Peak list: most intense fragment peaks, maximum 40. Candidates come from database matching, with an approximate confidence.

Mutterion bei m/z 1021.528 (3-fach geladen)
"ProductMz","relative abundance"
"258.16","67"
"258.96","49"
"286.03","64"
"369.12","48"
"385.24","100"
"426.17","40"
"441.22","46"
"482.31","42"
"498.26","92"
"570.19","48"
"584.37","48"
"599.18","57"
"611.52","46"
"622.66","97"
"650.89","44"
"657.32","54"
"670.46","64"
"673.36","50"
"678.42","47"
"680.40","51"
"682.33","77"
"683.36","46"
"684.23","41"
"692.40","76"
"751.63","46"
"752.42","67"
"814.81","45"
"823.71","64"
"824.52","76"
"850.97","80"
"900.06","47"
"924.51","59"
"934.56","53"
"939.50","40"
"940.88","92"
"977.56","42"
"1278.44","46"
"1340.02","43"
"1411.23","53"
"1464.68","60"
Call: unknown
Measured neutral mass: 3061.562 Da

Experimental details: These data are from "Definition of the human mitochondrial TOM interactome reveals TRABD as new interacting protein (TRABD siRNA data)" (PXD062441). This sample is of Homo sapiens origin. Conditions of this sample: strain: HEK293 Flp-In T-REx; material: whole cell lysate; medium: SILAC DMEM high glucose with 10% dialyzed FBS; time: 72 h after siRNA transfection; silac mix: TRABD siRNA versus non-targeting siRNA. Proteins were cut into peptides with trypsin. Spectra were acquired by HCD fragmentation; the instrument was Orbitrap Ascend. Fragment m/z values are accurate only to about 0.5.